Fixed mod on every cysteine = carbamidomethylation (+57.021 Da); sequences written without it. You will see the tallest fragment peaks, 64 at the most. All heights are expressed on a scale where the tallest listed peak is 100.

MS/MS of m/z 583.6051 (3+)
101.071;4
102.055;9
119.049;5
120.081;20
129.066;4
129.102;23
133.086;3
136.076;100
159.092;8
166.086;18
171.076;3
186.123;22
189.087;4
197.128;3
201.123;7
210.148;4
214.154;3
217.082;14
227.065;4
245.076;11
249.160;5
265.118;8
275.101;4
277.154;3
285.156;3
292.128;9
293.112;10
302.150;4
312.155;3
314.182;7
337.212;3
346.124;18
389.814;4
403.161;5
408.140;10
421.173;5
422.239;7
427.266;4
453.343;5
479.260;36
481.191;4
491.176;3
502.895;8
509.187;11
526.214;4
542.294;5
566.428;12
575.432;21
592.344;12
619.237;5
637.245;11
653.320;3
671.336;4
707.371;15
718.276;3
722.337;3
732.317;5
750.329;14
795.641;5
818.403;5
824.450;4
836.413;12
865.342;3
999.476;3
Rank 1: TDEYQLYEDIGKGAF
ID confidence: 0.99
Calculated mass: 1747.7941 Da | Precursor mass error: -0.4 ppm | Bonds covered: 11 of 14 | From protein: Calcium/calmodulin-dependent protein kinase type II subunit beta (CAMK2B, Q13554) | Protein positions: 11-25 | Observed mass: 1747.793 Da | Order not fixed by the main ion series: T1-D2, K12-A14
Peak annotations:
101.071 → imm(Q)
102.055 → imm(E)
120.081 → imm(F)
129.066 → int(GA)
136.076 → imm(Y)
166.086 → y1
186.123 → int(GK)
189.087 → a2
217.082 → b2
227.065 → int(DE-18)
245.076 → int(DE)
249.160 → int(LY-28)
265.118 → int(EY-28)
275.101 → int(EY-18)
277.154 → int(LY)
292.128 → int(YQ)
293.112 → int(EY)
314.182 → int(GKGA)
346.124 → b3
403.161 → int(EYQ-18)
408.140 → int(DEY)
421.173 → int(EYQ)
422.239 → y4
479.260 → y5
481.191 → a4
491.176 → b4-18
509.187 → b4
592.344 → y6
619.237 → b5-18
637.245 → b5
707.371 → y7
722.337 → a6
732.317 → b6-18
750.329 → b6
818.403 → y8-18
836.413 → y8
999.476 → y9

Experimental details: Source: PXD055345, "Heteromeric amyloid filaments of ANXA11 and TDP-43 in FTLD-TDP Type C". The sample derives from Homo sapiens. Protease for the digest: chymotrypsin. The fragmentation method was HCD, and the measurements were made on Q Exactive Plus.